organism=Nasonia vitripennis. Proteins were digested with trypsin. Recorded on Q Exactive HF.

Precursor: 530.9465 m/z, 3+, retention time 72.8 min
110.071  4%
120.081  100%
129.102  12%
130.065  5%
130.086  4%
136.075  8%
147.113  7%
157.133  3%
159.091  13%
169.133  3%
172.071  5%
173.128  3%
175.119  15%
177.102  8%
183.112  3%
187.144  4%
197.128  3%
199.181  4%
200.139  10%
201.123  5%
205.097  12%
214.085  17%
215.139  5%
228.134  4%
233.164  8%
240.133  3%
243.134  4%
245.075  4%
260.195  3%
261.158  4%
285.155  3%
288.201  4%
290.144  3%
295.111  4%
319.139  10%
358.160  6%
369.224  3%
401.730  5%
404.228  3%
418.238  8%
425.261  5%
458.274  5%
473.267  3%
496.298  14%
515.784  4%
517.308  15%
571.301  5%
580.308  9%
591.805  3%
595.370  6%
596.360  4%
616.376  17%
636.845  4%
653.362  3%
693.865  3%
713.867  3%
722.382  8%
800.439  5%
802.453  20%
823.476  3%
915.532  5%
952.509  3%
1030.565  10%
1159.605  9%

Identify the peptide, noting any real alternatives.
FGNIEDIWVVKDR (99%)

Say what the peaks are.
175.119 (y1) | 290.144 (y2) | 418.238 (y3) | 517.308 (y4) | 616.376 (y5) | 802.453 (y6) | 401.730 (y6^2+) | 915.532 (y7) | 458.274 (y7^2+) | 1030.565 (y8) | 515.784 (y8^2+) | 1159.605 (y9) | 580.308 (y9^2+) | 636.845 (y10^2+) | 693.865 (y11^2+) | 722.382 (y12^2+) | 205.097 (b2) | 319.139 (b3) | 571.301 (y9-H2O^2+) | 713.867 (y12-NH3^2+) | 177.102 (a2) | 172.071 (int(GN)) | 200.139 (int(NI-CO)) | 215.139 (int(IE-CO)) | 228.134 (int(NI)) | 243.134 (int(IE)) | 245.075 (int(ED)) | 285.155 (int(GNI)) | 358.160 (int(IED)) | 120.081 (imm(F)) | 159.091 (imm(W))

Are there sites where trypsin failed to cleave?
n = 1; after K11.

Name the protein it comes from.
RRM domain-containing protein (A0A7M7T9M4), residues 49 to 61.